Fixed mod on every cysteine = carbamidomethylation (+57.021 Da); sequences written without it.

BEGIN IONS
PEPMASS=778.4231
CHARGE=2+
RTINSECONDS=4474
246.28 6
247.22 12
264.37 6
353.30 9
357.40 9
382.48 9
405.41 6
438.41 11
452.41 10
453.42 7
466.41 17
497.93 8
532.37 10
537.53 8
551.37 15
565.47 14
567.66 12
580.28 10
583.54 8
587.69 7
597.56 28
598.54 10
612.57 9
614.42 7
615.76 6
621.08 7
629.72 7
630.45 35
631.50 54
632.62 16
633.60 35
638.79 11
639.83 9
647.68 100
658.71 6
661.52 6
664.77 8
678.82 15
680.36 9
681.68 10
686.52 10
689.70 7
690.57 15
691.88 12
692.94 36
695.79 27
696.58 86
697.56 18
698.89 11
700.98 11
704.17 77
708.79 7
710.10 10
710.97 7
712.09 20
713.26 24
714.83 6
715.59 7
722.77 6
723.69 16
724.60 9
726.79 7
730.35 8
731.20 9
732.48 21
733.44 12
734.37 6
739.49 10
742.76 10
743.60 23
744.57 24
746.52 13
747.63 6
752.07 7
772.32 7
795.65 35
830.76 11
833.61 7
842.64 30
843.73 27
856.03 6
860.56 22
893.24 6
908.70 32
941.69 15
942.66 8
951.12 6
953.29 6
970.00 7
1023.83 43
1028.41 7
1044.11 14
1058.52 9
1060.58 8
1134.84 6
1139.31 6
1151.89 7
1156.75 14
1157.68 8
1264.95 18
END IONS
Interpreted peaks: 264.37 = a2 | 382.48 = y3 | 405.41 = b3 | 597.56 = y5 | 598.54 = y5 13C | 630.45 = b5-H2O | 631.50 = b5-NH3 | 632.62 = b5-NH3 13C | 696.58 = y6 | 697.56 = y6 13C | 743.60 = b6-H2O | 744.57 = b6-NH3 | 795.65 = y7 | 842.64 = b7-H2O | 860.56 = b7 | 908.70 = y8 | 941.69 = b8-H2O | 1023.83 = y9 | 1060.58 = b9 | 1134.84 = y10-NH3 | 1151.89 = y10 | 1156.75 = b10-H2O | 1264.95 = y11
Peptide candidates: {"QYLQDLVVTNHIL": "99%"}
Modified residues: none | Formula: C71H114N18O21 | Calculated monoisotopic mass: 1554.8406 Da | Precursor error: -5.7 ppm | Share of listed intensity explained: 36% | Bonds covered: 9 of 12 | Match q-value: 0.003 | Source protein: Protein timeless (tim, P49021) | Residues: 746-758 | Observed mass: 1554.832 Da | Peptide ends: one end was not made by the enzyme

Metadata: Sample source (organism): Drosophila melanogaster. Sample conditions: strain: S2; material: cells, immunoprecipitated gel band. Peptides were generated by digestion with trypsin. Precursors were fragmented using CID; instrument: LTQ Orbitrap Elite. Expect fragment mass errors of up to 0.5 m/z.